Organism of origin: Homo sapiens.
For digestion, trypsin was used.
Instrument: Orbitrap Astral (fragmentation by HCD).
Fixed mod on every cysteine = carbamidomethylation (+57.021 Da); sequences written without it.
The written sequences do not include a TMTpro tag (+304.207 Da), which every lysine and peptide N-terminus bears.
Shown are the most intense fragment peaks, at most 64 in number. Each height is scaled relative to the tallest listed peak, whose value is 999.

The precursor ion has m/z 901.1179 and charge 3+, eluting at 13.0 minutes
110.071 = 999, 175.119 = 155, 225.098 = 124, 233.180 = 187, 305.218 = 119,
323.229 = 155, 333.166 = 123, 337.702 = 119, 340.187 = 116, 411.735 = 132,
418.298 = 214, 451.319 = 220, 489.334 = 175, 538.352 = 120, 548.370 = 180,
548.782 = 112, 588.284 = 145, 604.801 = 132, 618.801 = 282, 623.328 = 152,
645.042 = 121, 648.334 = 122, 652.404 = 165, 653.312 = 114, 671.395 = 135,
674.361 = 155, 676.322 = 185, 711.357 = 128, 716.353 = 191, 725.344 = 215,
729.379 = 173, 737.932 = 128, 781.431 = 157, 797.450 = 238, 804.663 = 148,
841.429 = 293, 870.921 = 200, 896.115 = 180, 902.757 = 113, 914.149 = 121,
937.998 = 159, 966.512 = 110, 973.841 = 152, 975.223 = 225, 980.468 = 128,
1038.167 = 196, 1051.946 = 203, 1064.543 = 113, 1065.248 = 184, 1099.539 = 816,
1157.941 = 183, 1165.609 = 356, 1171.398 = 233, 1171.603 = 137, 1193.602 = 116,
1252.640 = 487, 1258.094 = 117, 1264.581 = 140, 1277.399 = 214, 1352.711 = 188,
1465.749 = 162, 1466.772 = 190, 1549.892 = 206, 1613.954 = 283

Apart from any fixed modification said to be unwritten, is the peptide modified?
Modifications to report: none.

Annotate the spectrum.
| m/z | ion |
|---|---|
| 175.119 | y1 |
| 623.328 | y4 |
| 841.429 | y6 |
| 1165.609 | y9 |
| 1252.640 | y10 |
| 1465.749 | y12 |
| 418.298 | b1 |
| 489.334 | b2 |
| 652.404 | b3 |
| 1099.539 | b7 |
| 618.801 | b8++ |
| 966.512 | b6-H2O |
| 716.353 | b10-H2O++ |
| 110.071 | H immonium |

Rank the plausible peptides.
#1 IAYCTADHNVSPNIFAWVYR	very strong

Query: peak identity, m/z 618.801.
That's b8++ at m/z 618.801, in other words the first 8 residues (IAYCTADH), charge 2+.